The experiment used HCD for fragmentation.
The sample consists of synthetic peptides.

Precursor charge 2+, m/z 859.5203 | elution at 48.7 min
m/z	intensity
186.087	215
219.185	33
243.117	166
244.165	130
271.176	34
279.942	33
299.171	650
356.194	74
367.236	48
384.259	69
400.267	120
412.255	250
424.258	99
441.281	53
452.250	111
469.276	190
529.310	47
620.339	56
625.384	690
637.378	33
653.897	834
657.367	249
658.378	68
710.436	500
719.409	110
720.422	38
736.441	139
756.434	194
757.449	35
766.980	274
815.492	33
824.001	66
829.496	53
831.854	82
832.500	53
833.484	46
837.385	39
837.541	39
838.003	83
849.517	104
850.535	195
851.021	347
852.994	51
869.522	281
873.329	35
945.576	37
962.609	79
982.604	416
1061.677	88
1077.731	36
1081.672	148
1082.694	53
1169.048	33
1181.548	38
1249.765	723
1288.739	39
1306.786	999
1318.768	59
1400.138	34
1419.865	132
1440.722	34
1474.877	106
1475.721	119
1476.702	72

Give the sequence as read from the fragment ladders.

The precursor at m/z 859.5203, charge 2+, has a neutral mass of 1717.026 Da.

y ladder from the C-terminus, baseline water + proton = 19.018:
y2 244.165: +225.147 = a gap, perhaps K + P
y3 400.267: +156.102 = R
y4 529.310: +129.043 = E
y5 657.367: +128.057 = Q
y6 756.434: +99.067 = V
y7 869.522: +113.088 = L/I
y8 982.604: +113.082 = L/I
y9 1081.672: +99.068 = V
y11 1249.765: +168.093 = a gap, perhaps A + P
y12 1306.786: +57.021 = G
y13 1419.865: +113.079 = L/I
MH+ minus the last y ion: 298.17 = a stretch of undetermined residues

Beginning at a proton (1.007), read the b ions from the N-terminus:
b2 186.087: +185.080 = a gap, perhaps A + N, or G + Q
b3 299.171: +113.084 = L/I
b4 412.255: +113.084 = L/I
b5 469.276: +57.021 = G
b 736.441: +267.165 = a stretch of undetermined residues
b 849.517: +113.076 = L/I
b 962.609: +113.092 = L/I
b 1061.677: +99.068 = V
b 1318.768: +257.091 = a gap, perhaps C(+57.02) + P, or E + Q
b 1474.877: +156.109 = R
From: last b ion; to: whole peptide (MH+ - H2O); difference: 225.15 = a gap, perhaps K + P

From these steps alone: {185.080}LLG{168.093}VLLVQER{225.147}. L stands for leucine or isoleucine, which have the same mass.

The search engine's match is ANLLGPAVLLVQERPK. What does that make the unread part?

The gap of 185.080 is AN, calculated 185.080.
The gap of 168.093 is PA, calculated 168.090.
The gap of 225.147 is PK, calculated 225.148.
Its calculated mass is 1717.025 Da, and the precursor gives 1717.026.

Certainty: confident
Matched peaks:
186.087 → b2
244.165 → y2
271.176 → a3
299.171 → b3
384.259 → a4
400.267 → y3
412.255 → b4
441.281 → a5
452.250 → b5-NH3
469.276 → b5
529.310 → y4
620.339 → b7-NH3
625.384 → y11(2+)
653.897 → y12(2+)
657.367 → y5
710.436 → y13(2+)
719.409 → b8-NH3
736.441 → b8
756.434 → y6
766.980 → y14(2+)
815.492 → y15-NH3(2+)
824.001 → y15(2+)
832.500 → b9-NH3
849.517 → b9
869.522 → y7
945.576 → b10-NH3
962.609 → b10
982.604 → y8
1061.677 → b11
1081.672 → y9
1249.765 → y11
1306.786 → y12
1318.768 → b13
1419.865 → y13
1474.877 → b14